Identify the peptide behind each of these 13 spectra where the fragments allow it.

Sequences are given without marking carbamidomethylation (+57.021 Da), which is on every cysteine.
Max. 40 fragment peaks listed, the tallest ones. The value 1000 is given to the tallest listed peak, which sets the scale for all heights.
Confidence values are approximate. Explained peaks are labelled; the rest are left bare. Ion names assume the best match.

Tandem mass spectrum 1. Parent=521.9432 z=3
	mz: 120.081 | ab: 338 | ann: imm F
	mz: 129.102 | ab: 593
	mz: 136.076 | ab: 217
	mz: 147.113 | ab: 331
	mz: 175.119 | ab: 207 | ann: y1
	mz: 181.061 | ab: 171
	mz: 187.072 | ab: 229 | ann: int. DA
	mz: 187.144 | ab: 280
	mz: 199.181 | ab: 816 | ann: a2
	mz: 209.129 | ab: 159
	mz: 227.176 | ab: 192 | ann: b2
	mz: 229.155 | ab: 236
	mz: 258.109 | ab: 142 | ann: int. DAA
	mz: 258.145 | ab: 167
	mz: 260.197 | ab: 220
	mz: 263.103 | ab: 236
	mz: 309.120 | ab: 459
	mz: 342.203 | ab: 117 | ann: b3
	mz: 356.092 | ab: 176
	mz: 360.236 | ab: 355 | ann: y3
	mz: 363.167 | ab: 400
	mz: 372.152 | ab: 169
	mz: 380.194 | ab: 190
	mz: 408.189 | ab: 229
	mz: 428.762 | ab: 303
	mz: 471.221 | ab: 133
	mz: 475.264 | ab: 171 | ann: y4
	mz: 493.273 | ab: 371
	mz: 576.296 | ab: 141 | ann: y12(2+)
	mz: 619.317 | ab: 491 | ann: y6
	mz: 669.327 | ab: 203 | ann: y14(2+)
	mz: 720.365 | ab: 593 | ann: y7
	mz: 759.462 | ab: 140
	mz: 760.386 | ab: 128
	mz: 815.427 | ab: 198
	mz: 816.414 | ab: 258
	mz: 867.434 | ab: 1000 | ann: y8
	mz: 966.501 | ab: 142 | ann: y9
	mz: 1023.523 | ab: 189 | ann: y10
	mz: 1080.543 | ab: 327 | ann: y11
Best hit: LIDAAGGVFTGSN(deam)GKR (prob. 0.99)
PTMs: deamidation on N13; Matched intensity: 50%

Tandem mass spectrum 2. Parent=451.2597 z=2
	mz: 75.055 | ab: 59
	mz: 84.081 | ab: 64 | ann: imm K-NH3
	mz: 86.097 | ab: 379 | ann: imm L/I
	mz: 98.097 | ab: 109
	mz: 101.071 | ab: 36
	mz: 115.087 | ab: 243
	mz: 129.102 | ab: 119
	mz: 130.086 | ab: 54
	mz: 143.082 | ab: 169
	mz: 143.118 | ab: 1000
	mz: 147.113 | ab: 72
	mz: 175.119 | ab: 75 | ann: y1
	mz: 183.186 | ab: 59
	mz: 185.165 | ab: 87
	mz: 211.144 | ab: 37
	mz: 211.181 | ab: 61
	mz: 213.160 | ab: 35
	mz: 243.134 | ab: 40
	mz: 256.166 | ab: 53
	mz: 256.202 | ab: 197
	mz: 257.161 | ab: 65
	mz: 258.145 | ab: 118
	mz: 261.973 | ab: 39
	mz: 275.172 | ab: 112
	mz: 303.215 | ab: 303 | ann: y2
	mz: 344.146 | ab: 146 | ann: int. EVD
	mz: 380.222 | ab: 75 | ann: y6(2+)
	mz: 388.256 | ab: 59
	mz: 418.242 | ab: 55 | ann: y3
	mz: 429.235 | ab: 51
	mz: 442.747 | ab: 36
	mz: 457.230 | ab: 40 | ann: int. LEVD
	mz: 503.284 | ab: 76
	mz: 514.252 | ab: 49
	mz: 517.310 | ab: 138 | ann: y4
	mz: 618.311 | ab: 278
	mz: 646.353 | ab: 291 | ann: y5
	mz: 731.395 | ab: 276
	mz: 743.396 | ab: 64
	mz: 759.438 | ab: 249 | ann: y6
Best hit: (ac)-VLEVDKR picked at isotope +1 (prob. 0.90)
PTMs: acetylation on the N-terminus; Matched intensity: 33%

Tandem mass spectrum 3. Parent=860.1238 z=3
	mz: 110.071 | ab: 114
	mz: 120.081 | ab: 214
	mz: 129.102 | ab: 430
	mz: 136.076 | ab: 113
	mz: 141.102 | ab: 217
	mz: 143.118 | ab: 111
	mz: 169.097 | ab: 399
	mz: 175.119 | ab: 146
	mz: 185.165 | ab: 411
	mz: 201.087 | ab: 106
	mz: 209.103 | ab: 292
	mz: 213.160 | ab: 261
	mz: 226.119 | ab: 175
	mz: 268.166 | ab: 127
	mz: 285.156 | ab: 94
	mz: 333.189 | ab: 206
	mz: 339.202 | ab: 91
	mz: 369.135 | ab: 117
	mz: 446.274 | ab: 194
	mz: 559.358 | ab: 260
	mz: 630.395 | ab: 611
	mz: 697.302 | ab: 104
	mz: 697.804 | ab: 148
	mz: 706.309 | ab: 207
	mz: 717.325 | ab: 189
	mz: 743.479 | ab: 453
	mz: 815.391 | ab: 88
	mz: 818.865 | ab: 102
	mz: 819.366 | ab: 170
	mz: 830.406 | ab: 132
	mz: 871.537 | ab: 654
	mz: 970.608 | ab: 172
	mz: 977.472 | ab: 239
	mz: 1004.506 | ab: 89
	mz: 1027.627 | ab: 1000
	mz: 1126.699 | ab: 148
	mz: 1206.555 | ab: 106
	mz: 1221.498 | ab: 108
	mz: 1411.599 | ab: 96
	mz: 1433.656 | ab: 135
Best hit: unassigned

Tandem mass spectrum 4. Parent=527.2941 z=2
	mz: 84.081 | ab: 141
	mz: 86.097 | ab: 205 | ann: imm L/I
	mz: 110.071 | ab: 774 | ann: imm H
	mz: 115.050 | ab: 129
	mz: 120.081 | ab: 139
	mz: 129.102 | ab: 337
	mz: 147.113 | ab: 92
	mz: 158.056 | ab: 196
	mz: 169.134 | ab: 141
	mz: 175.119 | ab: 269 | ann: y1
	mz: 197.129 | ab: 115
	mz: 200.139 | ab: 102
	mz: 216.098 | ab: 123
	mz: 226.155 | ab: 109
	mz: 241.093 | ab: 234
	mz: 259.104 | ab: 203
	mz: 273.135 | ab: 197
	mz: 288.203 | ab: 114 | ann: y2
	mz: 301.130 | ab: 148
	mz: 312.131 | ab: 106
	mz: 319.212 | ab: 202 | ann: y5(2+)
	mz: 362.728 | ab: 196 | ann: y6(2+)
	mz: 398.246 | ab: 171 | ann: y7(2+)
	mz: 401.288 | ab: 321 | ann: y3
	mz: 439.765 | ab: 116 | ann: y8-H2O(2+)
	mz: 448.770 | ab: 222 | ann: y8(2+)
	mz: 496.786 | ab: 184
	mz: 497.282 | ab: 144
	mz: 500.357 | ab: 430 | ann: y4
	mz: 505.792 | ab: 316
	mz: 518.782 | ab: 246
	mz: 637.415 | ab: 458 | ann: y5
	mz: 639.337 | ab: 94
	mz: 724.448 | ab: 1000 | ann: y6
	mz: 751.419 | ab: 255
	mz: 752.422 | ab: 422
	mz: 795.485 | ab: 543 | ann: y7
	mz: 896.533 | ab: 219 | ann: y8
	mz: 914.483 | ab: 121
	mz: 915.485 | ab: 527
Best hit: (ac)-N(deam)TASHVILR (prob. 0.60) / (ac)-NTASHVILR picked at isotope +1 (prob. 0.30)

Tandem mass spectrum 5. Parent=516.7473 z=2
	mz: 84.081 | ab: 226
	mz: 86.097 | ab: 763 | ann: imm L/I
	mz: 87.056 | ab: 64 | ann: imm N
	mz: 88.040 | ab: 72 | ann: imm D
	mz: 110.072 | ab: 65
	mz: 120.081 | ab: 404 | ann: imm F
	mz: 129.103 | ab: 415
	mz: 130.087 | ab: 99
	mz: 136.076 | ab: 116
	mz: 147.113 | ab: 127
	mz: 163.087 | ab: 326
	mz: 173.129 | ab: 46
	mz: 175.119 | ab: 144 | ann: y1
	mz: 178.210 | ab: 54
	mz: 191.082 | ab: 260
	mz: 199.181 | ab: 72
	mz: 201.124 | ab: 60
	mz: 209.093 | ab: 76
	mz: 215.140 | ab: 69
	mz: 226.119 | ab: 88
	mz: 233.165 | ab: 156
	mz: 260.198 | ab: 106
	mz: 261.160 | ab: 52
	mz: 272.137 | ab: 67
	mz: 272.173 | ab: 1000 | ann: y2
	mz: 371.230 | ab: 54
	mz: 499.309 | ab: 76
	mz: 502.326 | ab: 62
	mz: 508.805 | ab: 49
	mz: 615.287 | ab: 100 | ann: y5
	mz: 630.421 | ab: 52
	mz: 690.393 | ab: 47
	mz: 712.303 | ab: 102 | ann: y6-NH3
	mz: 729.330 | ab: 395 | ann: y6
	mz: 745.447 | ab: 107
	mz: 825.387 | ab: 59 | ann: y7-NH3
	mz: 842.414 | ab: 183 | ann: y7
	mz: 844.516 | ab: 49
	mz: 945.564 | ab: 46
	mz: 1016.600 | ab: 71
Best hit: (ac)-FLNNNDPR picked at isotope +1 (prob. 0.90)
PTMs: acetylation on the N-terminus; Matched intensity: 52%

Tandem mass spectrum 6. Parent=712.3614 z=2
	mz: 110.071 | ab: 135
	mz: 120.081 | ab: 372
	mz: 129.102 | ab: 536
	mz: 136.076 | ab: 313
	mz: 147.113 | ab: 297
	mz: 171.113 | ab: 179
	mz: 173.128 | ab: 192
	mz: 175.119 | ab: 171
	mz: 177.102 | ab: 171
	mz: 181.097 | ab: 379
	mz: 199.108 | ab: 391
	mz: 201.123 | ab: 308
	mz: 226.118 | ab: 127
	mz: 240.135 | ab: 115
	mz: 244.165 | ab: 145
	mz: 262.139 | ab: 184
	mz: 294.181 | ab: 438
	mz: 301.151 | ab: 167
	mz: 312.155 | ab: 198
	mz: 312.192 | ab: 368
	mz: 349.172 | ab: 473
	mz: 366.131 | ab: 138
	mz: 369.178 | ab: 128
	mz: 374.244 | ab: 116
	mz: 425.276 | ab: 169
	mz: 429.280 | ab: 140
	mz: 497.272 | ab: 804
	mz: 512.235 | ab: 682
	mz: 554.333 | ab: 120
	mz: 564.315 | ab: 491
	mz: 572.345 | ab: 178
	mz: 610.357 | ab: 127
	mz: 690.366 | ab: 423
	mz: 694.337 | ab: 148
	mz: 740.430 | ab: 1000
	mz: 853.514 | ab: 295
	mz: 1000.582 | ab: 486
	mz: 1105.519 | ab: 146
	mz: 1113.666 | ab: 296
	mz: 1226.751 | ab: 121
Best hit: unknown

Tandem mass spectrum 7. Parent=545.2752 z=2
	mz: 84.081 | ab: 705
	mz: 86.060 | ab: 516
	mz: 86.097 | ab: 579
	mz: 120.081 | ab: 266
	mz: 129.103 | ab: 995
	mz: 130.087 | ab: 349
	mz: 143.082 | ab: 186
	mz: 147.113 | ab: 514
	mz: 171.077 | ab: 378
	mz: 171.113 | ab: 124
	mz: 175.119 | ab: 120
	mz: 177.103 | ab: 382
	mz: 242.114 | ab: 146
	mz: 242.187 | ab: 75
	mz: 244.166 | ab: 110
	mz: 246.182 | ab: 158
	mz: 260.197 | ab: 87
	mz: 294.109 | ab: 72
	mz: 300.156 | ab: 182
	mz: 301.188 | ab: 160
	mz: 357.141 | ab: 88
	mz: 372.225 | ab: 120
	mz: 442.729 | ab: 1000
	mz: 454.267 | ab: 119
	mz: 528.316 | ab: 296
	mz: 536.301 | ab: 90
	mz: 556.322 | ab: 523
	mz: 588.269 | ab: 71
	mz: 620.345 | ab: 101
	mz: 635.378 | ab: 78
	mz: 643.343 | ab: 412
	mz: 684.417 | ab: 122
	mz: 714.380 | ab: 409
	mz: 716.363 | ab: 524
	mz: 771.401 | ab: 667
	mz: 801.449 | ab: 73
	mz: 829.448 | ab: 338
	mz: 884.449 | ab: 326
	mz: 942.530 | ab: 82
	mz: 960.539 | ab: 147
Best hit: no reliable match

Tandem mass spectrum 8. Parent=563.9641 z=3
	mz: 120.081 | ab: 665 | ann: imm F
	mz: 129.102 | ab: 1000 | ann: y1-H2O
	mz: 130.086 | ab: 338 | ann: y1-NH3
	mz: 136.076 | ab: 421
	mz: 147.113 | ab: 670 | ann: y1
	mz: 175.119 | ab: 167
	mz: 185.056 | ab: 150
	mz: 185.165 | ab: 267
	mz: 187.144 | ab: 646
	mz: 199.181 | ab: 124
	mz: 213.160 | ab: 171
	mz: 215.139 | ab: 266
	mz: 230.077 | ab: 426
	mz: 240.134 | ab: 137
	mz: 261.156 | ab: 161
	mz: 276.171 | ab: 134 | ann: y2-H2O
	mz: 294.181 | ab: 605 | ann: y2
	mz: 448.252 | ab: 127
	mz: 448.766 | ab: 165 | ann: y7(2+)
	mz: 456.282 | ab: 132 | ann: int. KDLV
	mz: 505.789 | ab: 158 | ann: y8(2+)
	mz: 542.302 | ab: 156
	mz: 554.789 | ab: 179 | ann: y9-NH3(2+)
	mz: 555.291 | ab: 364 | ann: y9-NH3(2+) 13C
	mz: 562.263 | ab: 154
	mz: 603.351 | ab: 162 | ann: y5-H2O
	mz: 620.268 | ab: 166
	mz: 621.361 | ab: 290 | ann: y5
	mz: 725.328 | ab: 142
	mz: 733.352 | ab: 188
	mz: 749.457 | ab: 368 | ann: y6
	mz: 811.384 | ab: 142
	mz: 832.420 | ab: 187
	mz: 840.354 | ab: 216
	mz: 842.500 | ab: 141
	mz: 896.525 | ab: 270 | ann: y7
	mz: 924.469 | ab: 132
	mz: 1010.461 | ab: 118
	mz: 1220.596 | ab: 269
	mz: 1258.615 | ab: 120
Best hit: (ac)-ILS(ph)KDNFKDLVFK picked at isotope +1 (prob. 0.99)
PTMs: acetylation on the N-terminus and phosphorylation on S3; Matched intensity: 51%

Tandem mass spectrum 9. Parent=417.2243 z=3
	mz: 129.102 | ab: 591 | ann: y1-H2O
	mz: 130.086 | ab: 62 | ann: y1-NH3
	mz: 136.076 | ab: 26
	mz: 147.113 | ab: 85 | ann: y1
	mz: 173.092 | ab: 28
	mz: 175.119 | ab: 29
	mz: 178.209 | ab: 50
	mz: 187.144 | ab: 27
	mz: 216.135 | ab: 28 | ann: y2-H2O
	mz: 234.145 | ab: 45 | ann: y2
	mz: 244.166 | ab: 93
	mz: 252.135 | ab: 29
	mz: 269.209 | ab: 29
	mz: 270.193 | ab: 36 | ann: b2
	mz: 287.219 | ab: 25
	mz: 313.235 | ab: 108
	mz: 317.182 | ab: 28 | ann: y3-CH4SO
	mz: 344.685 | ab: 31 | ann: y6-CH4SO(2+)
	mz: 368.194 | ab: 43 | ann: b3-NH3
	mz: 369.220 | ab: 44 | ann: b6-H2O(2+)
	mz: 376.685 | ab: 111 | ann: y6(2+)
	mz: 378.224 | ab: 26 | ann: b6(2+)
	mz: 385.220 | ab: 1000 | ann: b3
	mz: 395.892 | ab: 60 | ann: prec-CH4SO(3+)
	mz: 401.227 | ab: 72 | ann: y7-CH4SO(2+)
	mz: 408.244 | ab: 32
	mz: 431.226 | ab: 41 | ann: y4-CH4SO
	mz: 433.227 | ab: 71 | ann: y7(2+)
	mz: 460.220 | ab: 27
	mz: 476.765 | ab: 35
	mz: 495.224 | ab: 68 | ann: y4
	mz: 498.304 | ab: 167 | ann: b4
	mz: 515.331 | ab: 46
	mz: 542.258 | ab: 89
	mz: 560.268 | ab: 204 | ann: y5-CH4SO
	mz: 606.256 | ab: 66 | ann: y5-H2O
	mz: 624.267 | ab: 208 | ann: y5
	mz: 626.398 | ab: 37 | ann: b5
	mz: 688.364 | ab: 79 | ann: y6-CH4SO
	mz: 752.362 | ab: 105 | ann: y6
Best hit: RIDIKENM(ox)SK (prob. 0.99)
PTMs: oxidation on M8; Matched intensity: 83%

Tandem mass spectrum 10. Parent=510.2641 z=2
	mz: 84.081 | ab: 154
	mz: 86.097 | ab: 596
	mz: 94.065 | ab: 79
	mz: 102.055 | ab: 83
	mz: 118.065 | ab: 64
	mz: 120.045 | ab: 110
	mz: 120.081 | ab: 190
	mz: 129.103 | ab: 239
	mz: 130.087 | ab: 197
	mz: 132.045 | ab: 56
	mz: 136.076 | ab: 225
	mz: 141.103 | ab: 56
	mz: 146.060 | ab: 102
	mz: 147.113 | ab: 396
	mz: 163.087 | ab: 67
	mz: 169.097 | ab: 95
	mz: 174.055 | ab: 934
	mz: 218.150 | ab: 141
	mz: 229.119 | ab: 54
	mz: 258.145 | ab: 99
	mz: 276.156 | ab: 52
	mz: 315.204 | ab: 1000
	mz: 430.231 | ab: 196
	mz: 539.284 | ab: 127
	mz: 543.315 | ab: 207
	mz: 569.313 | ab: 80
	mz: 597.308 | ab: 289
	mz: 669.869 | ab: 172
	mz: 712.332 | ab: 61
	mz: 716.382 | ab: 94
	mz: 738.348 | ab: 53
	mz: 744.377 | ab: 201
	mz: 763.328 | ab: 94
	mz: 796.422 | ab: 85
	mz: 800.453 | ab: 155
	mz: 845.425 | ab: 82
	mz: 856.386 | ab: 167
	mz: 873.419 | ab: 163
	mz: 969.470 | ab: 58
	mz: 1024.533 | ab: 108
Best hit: not identified

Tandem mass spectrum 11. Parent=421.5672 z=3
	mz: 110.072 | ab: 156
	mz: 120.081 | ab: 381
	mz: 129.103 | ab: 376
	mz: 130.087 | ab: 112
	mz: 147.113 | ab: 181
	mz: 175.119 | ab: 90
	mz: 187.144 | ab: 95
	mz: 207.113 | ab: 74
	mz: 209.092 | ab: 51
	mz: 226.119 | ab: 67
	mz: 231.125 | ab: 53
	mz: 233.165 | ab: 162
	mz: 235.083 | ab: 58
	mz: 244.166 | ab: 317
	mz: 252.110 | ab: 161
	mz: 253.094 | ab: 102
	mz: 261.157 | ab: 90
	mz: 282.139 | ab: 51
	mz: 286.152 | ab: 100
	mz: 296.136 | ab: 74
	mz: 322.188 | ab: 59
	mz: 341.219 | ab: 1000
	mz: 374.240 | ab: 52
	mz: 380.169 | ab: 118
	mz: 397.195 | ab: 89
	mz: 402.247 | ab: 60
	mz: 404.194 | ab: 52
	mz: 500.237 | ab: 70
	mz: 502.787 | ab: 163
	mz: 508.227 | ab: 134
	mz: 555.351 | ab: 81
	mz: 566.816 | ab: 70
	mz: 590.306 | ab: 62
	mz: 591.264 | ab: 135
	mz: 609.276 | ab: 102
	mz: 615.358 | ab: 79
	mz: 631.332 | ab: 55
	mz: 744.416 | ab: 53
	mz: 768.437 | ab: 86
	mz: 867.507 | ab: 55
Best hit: no confident match

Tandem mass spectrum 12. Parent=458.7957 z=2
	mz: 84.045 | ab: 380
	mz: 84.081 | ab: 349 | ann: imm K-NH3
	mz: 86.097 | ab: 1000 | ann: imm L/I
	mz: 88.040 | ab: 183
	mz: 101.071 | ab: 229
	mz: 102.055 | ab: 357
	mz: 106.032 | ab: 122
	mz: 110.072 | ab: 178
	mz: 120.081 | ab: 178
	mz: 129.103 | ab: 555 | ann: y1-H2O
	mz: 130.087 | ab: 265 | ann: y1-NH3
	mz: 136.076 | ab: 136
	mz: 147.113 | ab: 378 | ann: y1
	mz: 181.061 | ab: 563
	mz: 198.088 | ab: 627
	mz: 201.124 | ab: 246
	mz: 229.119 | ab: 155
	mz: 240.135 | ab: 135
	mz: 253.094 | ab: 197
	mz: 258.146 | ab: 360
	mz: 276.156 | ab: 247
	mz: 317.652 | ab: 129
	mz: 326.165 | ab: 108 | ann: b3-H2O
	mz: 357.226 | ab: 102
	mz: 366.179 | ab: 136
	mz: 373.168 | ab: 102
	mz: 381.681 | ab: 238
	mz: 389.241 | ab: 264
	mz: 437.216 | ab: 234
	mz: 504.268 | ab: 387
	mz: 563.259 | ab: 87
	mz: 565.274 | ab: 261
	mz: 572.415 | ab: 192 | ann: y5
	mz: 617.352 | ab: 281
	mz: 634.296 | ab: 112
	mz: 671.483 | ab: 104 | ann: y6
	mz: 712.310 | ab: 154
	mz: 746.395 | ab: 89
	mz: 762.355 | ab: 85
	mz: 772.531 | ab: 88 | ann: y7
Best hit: (ac)-TTVIAIKK picked at isotope +1 (prob. 0.90)
PTMs: acetylation on the N-terminus; Matched intensity: 30%

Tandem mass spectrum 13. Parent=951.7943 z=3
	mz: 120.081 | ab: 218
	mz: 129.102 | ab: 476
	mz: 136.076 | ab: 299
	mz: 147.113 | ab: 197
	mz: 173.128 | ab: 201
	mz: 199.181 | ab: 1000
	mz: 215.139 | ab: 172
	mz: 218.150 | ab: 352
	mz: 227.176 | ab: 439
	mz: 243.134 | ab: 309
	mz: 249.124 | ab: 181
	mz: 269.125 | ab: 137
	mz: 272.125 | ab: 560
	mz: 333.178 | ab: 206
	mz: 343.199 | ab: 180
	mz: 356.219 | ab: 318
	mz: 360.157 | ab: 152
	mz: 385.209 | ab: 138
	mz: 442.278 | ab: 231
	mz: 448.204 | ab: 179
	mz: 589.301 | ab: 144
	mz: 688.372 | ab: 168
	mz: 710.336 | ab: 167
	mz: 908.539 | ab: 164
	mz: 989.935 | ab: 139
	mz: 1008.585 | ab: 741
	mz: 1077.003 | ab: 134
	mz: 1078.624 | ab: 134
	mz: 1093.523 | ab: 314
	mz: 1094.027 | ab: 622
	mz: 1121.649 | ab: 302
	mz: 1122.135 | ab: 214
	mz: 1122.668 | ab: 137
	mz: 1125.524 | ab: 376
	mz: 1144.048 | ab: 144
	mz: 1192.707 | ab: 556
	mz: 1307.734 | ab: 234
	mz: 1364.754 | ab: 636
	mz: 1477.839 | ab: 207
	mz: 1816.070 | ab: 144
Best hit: no reliable match

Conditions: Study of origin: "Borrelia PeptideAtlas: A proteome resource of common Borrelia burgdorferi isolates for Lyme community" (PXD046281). The sample analysed here came from Borreliella burgdorferi.